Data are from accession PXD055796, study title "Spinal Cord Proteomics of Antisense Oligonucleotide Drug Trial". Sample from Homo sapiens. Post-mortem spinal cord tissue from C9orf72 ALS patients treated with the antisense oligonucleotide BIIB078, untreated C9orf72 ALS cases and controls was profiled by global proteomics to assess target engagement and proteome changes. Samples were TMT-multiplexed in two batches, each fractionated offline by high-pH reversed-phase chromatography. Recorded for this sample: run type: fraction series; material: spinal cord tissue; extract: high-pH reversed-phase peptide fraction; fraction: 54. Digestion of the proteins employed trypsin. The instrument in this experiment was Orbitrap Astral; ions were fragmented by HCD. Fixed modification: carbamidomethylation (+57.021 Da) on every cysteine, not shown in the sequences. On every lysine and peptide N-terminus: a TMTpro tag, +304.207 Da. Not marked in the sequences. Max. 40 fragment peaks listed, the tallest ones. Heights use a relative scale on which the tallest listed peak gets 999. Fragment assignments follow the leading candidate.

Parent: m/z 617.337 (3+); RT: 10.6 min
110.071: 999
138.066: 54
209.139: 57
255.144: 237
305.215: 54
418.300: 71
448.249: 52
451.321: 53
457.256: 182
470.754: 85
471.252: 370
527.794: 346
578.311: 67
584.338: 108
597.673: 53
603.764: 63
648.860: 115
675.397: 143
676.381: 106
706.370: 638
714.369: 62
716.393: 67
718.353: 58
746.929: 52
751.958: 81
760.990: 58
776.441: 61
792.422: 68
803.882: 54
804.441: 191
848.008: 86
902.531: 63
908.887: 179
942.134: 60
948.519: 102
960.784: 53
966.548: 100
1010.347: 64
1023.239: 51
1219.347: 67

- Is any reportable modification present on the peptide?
  No.

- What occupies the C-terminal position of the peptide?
  Valine, written V.

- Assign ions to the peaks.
  255.14 (y2), 418.30 (b1), 675.40 (b3), 804.44 (b4), 471.25 (b5^2+), 527.79 (b6^2+), 584.34 (b7^2+), 648.86 (b8^2+), 706.37 (b9^2+), 776.44 (a4), 110.07 (H immonium), 305.22 (whole tag)

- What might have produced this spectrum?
  LEQEHLLEDIAHV (prob. 0.99)

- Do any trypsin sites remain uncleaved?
  No site was missed.

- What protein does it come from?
  Neurofilament heavy polypeptide (NEFH, P12036), residues 169 to 181.

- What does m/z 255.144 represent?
  At m/z 255.144: y2, corresponding to the last 2 residues (HV), charge 1+.